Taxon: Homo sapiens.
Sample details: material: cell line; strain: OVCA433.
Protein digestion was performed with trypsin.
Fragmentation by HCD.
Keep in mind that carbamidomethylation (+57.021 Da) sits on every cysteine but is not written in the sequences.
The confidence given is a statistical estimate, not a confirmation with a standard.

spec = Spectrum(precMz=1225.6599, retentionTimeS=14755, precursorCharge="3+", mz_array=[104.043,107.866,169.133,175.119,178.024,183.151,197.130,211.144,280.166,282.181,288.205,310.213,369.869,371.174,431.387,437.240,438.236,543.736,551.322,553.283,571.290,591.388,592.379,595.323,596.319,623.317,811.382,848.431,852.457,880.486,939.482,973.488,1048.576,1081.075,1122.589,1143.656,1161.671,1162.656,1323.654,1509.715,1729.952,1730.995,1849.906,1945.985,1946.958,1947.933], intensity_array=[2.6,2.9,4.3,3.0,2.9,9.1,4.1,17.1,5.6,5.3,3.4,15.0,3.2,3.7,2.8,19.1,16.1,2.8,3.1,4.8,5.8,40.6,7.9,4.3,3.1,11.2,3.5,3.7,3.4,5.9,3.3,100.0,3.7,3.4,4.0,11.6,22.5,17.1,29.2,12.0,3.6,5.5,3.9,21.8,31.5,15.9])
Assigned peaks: internal VP-CO at 169.133, y1 at 175.119, a2 at 183.151, internal VP at 197.130, b2 at 211.144, internal PAI at 282.181, y2 at 288.205, b3 at 310.213, internal PIC at 371.174, internal PPLE at 437.240, internal PICSI at 571.290, b6 at 591.388, internal PPLEW at 623.317, y17++ at 973.488, b10 at 1048.576, y31+++ at 1122.589, b11-H2O at 1143.656, b11 at 1161.671, y12 at 1323.654, y17 at 1945.985
Interpretation: PLVPAIPICSIPVTASLPPLEWPLSSQSGSYELR
Match probability: 0.90
Modifications: only the fixed ones; Molecular formula: C169H268N40O49S; Mass error: +4.1 ppm; From protein: Nuclear factor of activated T-cells, cytoplasmic 2 (NFATC2, Q13469); Neutral mass: 3673.958 Da; Order not shown by the fragments: P1-L2, P4-I6, P7-S10, P12-L17, P18-W22, P23-E32